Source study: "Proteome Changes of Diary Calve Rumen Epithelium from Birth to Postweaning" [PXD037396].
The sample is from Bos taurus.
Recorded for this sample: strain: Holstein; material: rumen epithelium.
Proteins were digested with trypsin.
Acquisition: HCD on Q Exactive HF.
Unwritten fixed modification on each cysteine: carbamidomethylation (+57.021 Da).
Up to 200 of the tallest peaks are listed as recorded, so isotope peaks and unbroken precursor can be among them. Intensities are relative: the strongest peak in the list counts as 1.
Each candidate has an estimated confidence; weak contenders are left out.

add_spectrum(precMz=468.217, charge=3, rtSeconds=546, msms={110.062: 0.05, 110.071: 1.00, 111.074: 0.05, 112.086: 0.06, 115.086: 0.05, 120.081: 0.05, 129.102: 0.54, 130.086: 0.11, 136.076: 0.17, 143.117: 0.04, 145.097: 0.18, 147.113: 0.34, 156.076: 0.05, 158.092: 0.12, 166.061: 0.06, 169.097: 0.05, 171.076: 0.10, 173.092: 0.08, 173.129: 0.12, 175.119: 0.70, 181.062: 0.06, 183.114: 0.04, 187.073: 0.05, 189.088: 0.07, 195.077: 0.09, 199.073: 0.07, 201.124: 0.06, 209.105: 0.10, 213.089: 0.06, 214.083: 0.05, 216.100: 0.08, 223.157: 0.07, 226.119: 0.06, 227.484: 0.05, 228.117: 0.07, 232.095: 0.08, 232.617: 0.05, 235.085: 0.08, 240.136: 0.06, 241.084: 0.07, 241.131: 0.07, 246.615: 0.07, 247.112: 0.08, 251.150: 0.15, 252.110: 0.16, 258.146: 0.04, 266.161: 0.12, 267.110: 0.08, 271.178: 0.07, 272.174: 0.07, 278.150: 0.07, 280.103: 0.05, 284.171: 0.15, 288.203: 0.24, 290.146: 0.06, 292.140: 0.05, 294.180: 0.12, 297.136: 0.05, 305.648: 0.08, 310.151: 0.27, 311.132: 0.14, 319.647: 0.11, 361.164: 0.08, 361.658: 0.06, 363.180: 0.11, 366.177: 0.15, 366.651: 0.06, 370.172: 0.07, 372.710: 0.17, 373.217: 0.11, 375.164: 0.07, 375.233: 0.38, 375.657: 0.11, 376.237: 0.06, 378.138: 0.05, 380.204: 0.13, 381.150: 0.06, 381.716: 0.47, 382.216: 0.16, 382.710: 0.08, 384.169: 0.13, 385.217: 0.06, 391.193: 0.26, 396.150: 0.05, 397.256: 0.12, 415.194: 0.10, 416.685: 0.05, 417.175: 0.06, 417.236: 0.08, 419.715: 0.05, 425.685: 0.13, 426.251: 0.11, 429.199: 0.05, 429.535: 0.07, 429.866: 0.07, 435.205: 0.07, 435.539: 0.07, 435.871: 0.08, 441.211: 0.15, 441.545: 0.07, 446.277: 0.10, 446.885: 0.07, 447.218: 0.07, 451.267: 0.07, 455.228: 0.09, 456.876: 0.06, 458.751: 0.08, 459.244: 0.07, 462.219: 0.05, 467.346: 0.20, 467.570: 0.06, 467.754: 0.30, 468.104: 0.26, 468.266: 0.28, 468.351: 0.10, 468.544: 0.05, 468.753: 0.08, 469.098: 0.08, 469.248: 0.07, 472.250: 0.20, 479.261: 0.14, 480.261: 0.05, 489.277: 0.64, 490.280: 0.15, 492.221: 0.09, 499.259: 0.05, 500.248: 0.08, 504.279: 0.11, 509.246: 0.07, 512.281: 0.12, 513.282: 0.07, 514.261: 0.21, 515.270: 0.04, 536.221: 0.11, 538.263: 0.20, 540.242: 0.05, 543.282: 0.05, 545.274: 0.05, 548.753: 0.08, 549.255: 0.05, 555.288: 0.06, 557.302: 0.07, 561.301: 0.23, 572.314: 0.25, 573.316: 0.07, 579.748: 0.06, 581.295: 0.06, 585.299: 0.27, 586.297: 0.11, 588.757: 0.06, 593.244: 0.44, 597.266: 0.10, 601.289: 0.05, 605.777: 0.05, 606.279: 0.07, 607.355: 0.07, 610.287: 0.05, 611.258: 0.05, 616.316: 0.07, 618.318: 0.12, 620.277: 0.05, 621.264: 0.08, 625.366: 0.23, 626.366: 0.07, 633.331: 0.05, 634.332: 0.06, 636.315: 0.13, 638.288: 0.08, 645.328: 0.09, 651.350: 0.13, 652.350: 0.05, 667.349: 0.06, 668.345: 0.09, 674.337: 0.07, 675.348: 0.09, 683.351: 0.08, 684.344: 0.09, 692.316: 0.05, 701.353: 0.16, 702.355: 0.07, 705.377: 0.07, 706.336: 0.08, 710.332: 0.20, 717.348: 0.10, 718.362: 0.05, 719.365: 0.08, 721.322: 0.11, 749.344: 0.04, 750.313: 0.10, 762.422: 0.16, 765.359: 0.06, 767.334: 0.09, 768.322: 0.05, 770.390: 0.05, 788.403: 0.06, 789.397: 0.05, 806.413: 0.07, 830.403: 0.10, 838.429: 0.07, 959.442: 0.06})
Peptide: KNHEEEM[Oxidation]NSLR [very strong]
PTMs: oxidation on M7
Formula: C55H91N19O22S
Calculated mass: 1401.6307 Da
Share of listed intensity explained: 28%
Bond coverage: 8 of 10
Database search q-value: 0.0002
From protein: Keratin, type I cytoskeletal 14 (KRT14, F1MC11)
Organism: Bos taurus
Peak annotations:
Imm-H	110.071
Imm-H iso1	111.074
Imm-R-NH3	112.086
y1-NH3	158.092
y1	175.119
b2-NH3	226.119
b4-NH3^2	246.615
y2-NH3	271.178
y2	288.203
b5-NH3^2	311.132
b5^2	319.647
b3-NH3	363.180
b6-H2O^2	375.164
y3	375.233
b6-NH3^2	375.657
y3 iso1	376.237
int HEE-H2O	378.138
b3	380.204
int NHE	381.150
b6^2	384.169
int HEE	396.150
parent-CH4SO^3	446.885
parent-CH4SO^3 iso1	447.218
y4-NH3	472.250
y4	489.277
y4 iso1	490.280
b4-NH3	492.221
b4	509.246
y5-CH4SO	572.314
y5-CH4SO iso1	573.316
b5-H2O	620.277
b5-NH3	621.264
y5	636.315
b5	638.288
y6-CH4SO	701.353
y6-CH4SO iso1	702.355
y6	765.359
b6	767.334
y7-CH4SO	830.403
y8-CH4SO	959.442